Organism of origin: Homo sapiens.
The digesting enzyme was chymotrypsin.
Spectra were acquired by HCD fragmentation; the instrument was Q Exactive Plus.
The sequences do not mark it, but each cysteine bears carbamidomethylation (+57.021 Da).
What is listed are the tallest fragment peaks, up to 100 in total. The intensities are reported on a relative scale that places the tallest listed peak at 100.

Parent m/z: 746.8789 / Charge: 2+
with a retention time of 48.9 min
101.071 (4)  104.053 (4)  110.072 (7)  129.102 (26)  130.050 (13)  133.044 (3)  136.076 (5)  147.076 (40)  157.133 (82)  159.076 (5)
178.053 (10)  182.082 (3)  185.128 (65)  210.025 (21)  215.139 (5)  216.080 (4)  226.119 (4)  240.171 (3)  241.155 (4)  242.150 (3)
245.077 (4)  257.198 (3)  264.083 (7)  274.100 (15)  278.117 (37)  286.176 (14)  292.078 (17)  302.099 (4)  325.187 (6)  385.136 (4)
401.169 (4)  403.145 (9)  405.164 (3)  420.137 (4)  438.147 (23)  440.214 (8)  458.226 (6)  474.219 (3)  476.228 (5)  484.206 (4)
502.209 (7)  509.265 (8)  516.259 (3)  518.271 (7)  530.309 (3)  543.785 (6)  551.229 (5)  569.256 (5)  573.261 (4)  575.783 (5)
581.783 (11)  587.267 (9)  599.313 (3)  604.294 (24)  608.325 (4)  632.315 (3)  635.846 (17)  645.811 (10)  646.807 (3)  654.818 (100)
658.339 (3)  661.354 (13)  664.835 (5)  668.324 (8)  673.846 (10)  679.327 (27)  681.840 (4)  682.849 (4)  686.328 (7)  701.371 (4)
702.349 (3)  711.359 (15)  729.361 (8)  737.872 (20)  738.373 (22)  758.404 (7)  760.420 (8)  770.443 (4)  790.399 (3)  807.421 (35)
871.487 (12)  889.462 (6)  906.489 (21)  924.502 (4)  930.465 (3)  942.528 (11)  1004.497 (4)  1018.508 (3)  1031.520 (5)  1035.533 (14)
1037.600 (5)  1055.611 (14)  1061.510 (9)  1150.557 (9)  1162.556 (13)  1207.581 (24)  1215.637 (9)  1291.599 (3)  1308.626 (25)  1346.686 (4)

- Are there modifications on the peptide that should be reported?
  Modifications to report: none.

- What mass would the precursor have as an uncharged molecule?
  The value is 1491.743 Da, the product of (m/z − 1.00728) and 2.

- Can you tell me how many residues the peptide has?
  Residues: 13.

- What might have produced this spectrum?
  ALTGDEVKKICMQ (high, 99%)

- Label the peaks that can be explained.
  [(101.071, "Imm-Q"), (104.053, "Imm-M"), (130.050, "y1-17"), (133.044, "Imm-C(cam)"), (147.076, "y1"), (157.133, "a2"), (159.076, "int. TG"), (185.128, "b2"), (215.139, "int. LT"), (245.077, "int. DE"), (257.198, "int. KK"), (264.083, "int. CM-28"), (278.117, "y2"), (286.176, "b3"), (292.078, "int. CM"), (302.099, "int. GDE"), (325.187, "b4-18"), (401.169, "int. GDEV"), (403.145, "int. TGDE"), (405.164, "int. ICM"), (420.137, "y3-18"), (438.147, "y3"), (440.214, "b5-18"), (458.226, "b5"), (509.265, "y8-18^2"), (518.271, "y8^2"), (530.309, "int. KKIC"), (551.229, "y4"), (569.256, "b6-18"), (575.783, "y9^2"), (587.267, "b6"), (599.313, "b11-18^2"), (604.294, "y10^2"), (608.325, "b11^2"), (645.811, "y11-18^2"), (654.818, "y11^2"), (664.835, "b12-18^2"), (668.324, "b7-18"), (673.846, "b12^2"), (679.327, "y5"), (702.349, "y12-18^2"), (711.359, "y12^2"), (737.872, "p-18^2"), (738.373, "p-18^2 13C"), (790.399, "y6-17"), (807.421, "y6"), (889.462, "y7-17"), (906.489, "y7"), (942.528, "b9"), (1018.508, "y8-17"), (1035.533, "y8"), (1037.600, "b10-18"), (1055.611, "b10"), (1150.557, "y9"), (1207.581, "y10"), (1215.637, "b11"), (1291.599, "y11-17"), (1308.626, "y11"), (1346.686, "b12")]

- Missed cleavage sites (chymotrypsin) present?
  1, on the C-terminal side of L2.

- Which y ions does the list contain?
  y1, y2, y3, y4, y5, y6, y7, y8, y9, y10, y11 and y12.

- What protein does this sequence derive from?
  Small ribosomal subunit protein eS4, X isoform (RPS4X, P62701), residues 55 to 67; it is shared, with other genes numbering 2.

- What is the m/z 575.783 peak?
  The annotation at m/z 575.783 is y9^2, which stands for the last 9 residues (DEVKKICMQ), charge 2+.